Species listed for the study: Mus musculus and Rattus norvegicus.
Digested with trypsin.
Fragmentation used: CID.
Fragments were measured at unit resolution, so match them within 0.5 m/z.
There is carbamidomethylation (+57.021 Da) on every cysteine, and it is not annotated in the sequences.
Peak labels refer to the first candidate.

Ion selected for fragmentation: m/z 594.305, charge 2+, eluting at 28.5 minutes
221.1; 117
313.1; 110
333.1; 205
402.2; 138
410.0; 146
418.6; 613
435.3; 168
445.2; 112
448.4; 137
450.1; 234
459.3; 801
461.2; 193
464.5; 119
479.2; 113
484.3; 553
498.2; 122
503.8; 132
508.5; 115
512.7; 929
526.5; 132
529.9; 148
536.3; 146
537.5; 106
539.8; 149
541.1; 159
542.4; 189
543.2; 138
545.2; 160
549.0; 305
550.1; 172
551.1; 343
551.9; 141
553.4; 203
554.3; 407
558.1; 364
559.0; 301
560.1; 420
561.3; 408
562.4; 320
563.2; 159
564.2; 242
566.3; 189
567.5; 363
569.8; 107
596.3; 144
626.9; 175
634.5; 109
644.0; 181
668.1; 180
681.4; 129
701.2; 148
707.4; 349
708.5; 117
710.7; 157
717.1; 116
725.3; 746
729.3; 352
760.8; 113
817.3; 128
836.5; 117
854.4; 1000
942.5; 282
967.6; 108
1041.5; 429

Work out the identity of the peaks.
402.2	y3 +K(fo)VK
459.3	y4 +G
596.3	y5 +H
725.3	y6 +E
854.4	y7 +E
967.6	y8 +I
484.3	y8^2+
512.7	y9^2+ +G
221.1	b2 +YG
729.3	b6
942.5	b8 +GK(fo)
1041.5	b9 +V
445.2	b4-18
435.3	a4
564.2	a5

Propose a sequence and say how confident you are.
YGIEEHGK(fo)VK (90%)

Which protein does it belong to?
Gap junction alpha-1 protein (Gja1, P23242, Mus musculus), residues 137 to 146; the same sequence is also encoded elsewhere (other genes: 1).

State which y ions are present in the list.
y3, y4, y5, y6, y7, y8 and y9.

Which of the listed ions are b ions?
b2, b6, b8 and b9.

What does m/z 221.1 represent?
The signal at m/z 221.1 corresponds to b2, namely the first 2 residues (YG), charge 1+.